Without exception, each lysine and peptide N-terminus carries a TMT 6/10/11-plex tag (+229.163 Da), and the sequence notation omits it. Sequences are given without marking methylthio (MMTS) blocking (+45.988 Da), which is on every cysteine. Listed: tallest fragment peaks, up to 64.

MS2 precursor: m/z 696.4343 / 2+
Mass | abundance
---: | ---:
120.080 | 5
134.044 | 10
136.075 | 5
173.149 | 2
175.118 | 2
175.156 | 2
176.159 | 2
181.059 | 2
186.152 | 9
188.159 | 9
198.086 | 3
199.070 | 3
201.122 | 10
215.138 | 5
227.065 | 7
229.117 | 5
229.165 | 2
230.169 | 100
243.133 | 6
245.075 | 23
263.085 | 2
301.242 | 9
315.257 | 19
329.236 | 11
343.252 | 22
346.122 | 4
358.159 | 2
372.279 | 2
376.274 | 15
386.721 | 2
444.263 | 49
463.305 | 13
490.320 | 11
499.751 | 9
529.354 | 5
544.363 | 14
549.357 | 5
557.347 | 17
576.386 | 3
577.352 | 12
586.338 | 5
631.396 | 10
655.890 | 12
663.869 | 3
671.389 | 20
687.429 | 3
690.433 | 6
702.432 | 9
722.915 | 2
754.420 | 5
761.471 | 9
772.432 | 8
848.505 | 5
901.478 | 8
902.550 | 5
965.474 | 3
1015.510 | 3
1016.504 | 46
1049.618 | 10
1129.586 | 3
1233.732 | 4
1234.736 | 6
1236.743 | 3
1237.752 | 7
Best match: IFSIASPAK
Reliability: 99%
PTMs: only the fixed ones
Chemical formula: C60[13C]8H112N12[15N]2O16
Monoisotopic mass: 1390.8590 Da
Mass error: -3.5 ppm
Bond coverage: 7 of 8
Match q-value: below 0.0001
Source protein: Endoribonuclease LACTB2 (Lactb2, Q561R9)
Position in protein: 274-282
Protein's organism: Rattus norvegicus
Precursor neutral mass: 1390.854 Da
Peak assignments:
mz,ion
120.080,immonium F
230.169,tag ion
315.257,a1
343.252,b1
376.274,y1
490.320,b2
544.363,y3
549.357,a3
577.352,b3
631.396,y4
687.429,prec-18(2+)
690.433,b4
702.432,y5
761.471,b5
848.505,b6
902.550,y7
1049.618,y8

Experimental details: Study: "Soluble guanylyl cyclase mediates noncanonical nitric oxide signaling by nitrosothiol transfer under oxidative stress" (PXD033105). Species in the dataset: Mus musculus and Rattus norvegicus. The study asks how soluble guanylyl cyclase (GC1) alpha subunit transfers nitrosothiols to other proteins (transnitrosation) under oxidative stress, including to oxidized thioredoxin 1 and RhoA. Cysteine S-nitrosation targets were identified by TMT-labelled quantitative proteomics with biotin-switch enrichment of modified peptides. The proteins had been digested by trypsin. Recorded on Q Exactive HF.